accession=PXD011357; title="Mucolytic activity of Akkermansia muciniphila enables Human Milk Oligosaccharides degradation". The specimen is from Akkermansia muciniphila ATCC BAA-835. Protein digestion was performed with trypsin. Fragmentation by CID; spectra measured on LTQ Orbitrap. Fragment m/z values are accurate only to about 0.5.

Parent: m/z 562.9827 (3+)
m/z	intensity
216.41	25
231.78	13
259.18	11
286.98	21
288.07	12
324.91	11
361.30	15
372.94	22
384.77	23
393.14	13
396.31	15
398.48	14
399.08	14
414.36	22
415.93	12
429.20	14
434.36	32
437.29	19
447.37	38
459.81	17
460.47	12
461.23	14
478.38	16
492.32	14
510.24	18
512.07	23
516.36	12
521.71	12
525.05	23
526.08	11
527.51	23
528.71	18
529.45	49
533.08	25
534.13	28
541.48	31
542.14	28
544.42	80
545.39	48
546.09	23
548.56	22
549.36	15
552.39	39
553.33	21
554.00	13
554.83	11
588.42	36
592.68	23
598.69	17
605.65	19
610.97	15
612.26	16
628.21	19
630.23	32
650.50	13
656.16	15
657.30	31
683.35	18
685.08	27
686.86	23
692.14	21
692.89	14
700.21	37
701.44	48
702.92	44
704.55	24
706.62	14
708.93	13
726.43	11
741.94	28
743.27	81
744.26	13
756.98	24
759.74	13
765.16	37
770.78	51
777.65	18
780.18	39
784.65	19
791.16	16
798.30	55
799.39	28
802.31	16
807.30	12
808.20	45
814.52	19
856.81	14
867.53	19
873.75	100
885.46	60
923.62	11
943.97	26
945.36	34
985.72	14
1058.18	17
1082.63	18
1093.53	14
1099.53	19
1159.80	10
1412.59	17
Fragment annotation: 743.27 -> b7, 885.46 -> b9, 770.78 -> b15^2, 529.45 -> y10^2, 700.21 -> y13^2, 765.16 -> y14^2, 588.42 -> y5, 630.23 -> b6, 434.36 -> b9-H2O^2, 541.48 -> b11-H2O^2, 1099.53 -> b11, 437.29 -> y8^2, 814.52 -> b8, 612.26 -> b6-H2O, 802.31 -> y7, 706.62 -> b14^2, 744.26 -> b7 13C
Sequences that fit:
1. TGEDKVIAAVDKALEK [99%]
Modified residues: none; Calculated mass: 1685.9200 Da; Matched intensity: 23%; Cleavages seen: 9 of 15; Taxon: Akkermansia muciniphila; Precursor neutral mass: 1685.926 Da; Order taken from the database: T1-G2, D4-V6, V10-D11, K12-L14